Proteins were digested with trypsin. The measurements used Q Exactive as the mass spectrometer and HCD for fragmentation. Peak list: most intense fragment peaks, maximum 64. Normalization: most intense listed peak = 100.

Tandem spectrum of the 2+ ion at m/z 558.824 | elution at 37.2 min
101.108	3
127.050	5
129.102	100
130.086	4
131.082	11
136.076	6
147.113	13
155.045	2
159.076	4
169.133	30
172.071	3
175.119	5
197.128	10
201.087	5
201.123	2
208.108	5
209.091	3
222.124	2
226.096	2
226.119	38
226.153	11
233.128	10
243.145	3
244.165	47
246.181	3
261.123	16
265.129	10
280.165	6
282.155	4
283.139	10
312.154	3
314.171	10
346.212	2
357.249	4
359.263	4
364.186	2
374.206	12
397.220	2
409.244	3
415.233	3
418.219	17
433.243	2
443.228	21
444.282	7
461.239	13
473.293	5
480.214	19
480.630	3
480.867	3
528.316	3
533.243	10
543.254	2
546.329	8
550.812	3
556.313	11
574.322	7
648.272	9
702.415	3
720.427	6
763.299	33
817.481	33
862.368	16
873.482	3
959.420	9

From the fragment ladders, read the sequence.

The 2+ precursor ion, m/z 558.824, has neutral mass 1115.633 Da.

From a start of water plus a proton (19.018), the y ions read from the C-terminal end:
y1 147.113: +128.095 = K
y2 244.165: +97.052 = P
y3 357.249: +113.084 = L/I
y4 444.282: +87.033 = S
y6 720.427: +276.145 = possibly L/I + Y
y7 817.481: +97.054 = P
Gap from the last y ion to MH+: 299.16 = possibly L/I + W

Reading from the N-terminal end, the b series starts at a proton (1.007):
b2 172.071: +171.064 = possibly G + N
b4 397.220: +225.149 = possibly K + P
b? 873.482: +476.262 = a stretch that the mass alone does not identify
Final b -> MH+ less water: 225.15 = possibly K + P

The complement of y 817.481 lies 128.10 from b 172.071: K

Reading, N- to C-terminus: [gap 171.064]KP[gap 276.145]SLPK (unresolved stretches are given as masses). Any L could be I.

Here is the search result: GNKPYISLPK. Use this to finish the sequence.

171.064 Da is GN, whose residues add up to 171.064.
276.145 Da is YI, whose residues add up to 276.147.
Calculated mass 1115.634 Da; observed 1115.633 Da.

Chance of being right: 99%
Peak assignments:
K immonium: 101.108
y1-H2O: 129.102
y1-NH3: 130.086
Y immonium: 136.076
y1: 147.113
b2-NH3: 155.045
b2: 172.071
y2-H2O: 226.153
y2: 244.165
b3-H2O: 282.155
b3-NH3: 283.139
y3: 357.249
int. YIS: 364.186
int. PYI: 374.206
b4: 397.220
y7 2+: 409.244
y4: 444.282
int. PYIS: 461.239
y8 2+: 473.293
b5-NH3: 543.254
int. PYISL: 574.322
y6-H2O: 702.415
y6: 720.427
y7: 817.481
b8: 873.482